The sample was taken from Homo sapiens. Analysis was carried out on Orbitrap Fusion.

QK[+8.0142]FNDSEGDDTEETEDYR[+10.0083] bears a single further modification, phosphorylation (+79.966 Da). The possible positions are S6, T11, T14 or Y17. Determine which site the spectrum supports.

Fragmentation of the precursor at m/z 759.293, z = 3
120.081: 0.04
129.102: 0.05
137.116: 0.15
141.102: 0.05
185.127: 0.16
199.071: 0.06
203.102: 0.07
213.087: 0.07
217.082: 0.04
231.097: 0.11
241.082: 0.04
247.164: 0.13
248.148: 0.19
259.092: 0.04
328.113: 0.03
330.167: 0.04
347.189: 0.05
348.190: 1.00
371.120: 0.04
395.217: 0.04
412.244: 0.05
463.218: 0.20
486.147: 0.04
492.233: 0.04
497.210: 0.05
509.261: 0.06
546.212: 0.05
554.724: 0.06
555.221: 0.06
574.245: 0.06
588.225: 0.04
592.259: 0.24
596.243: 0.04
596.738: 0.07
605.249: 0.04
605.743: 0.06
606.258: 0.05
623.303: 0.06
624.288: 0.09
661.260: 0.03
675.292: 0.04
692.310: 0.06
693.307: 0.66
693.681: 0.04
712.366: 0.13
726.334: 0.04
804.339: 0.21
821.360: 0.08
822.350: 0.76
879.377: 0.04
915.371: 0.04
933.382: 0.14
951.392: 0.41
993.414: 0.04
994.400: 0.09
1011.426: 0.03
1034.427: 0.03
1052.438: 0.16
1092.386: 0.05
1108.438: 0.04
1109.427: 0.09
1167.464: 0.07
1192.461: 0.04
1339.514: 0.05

The modification resides on S6; written in full, QK[+8.0142]FNDS[+79.9663]EGDDTEETEDYR[+10.0083]. S6 accounts for y_8 at 1052.438, y_9 at 1167.464 and y_11 at 1339.514, which T11 cannot do. S6, not T14, is consistent with y_5 at 693.307, y_6 at 822.350 and y_7 at 951.392. The observation of y_2 at 348.190, y_5 at 693.307 and y_6 at 822.350 is consistent with S6 and inconsistent with Y17.

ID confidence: 99%
Identified fragments:
  185.127 y_1
  348.190 y_2
  463.218 y_3
  592.259 y_4
  693.307 y_5
  822.350 y_6
  951.392 y_7
  1052.438 y_8
  1167.464 y_9
  1339.514 y_11
  412.244 b_3
  574.245 y_4-H2O
  675.292 y_5-H2O
  804.339 y_6-H2O
  933.382 y_7-H2O
  1034.427 y_8-H2O
  661.260 y_11-H2O(2+)
  247.164 b_2-H2O
  248.148 b_2-NH3
  395.217 b_3-NH3
  509.261 b_4-NH3
  623.303 b_5-H2O
  624.288 b_5-NH3
  1011.426 b_9-H3PO4
  199.071 internal DT-H2O
  203.102 internal TE-CO
  213.087 internal TE-H2O
  217.082 internal DT
  231.097 internal TE
  241.082 internal EE-H2O
  259.092 internal EE
  120.081 immonium F